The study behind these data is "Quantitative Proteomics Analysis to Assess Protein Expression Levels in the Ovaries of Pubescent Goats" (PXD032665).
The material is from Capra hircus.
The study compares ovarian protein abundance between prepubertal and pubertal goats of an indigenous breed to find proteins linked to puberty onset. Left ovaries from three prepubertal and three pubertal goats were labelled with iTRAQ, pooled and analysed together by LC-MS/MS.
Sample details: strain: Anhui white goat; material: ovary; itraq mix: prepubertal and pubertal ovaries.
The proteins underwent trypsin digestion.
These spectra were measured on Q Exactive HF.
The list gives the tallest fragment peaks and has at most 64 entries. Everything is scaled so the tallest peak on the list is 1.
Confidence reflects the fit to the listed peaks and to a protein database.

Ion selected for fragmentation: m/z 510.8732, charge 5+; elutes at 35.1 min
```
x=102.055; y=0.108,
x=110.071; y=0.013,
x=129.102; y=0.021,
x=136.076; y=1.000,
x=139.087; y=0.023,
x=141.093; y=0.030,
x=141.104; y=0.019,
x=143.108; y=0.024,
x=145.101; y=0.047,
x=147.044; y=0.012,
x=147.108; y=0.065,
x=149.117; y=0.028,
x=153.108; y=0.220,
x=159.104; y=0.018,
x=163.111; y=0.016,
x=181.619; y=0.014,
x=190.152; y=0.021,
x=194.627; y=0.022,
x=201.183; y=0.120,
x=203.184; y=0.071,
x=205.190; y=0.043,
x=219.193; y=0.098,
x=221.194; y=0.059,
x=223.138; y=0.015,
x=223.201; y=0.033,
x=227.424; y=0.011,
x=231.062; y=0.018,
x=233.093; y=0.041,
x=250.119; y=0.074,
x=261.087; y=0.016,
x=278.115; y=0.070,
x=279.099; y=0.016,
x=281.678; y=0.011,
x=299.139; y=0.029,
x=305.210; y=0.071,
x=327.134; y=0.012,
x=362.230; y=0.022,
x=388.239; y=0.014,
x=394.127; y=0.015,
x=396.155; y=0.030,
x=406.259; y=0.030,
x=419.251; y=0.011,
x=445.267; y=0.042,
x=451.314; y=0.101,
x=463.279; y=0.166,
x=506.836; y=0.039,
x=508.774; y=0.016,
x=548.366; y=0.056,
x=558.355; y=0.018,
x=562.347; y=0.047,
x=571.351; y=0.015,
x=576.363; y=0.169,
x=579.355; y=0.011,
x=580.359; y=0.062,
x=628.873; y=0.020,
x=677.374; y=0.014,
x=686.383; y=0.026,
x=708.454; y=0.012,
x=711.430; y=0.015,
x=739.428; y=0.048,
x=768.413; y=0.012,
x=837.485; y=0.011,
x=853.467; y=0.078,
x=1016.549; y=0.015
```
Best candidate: [+304.2054]-TGLYNYYDDEK[+304.2054]EK[+304.2054], probability 99%
Mods: an iTRAQ 8-plex tag on the N-terminus, an iTRAQ 8-plex tag on K11 and an iTRAQ 8-plex tag on K13
Share of listed intensity explained: 65%
Bonds covered: 12 of 12
Neutral mass: 2549.330 Da
Labelled peaks: 451.314: y1 +K[+304.2054], 580.359: y2 +E, 506.836: y3 2+ +K[+304.2054], 571.351: y4 2+ +E, 628.873: y5 2+ +D, 686.383: y6 2+ +D, 406.259: b1 +[+304.2054]-T, 463.279: b2 +G, 576.363: b3 +L, 739.428: b4 +Y, 853.467: b5 +N, 1016.549: b6 +Y, 562.347: y2-H2O, 281.678: y2-H2O 2+, 677.374: y6-H2O 2+, 445.267: b2-H2O, 558.355: b3-H2O, 548.366: a3, 711.430: a4, 231.062: DD internal, 250.119: YN-CO internal, 278.115: YN internal, 279.099: YD internal, 299.139: YY-CO internal, 327.134: YY internal, 102.055: imm. E, 136.076: imm. Y, 305.210: tag ion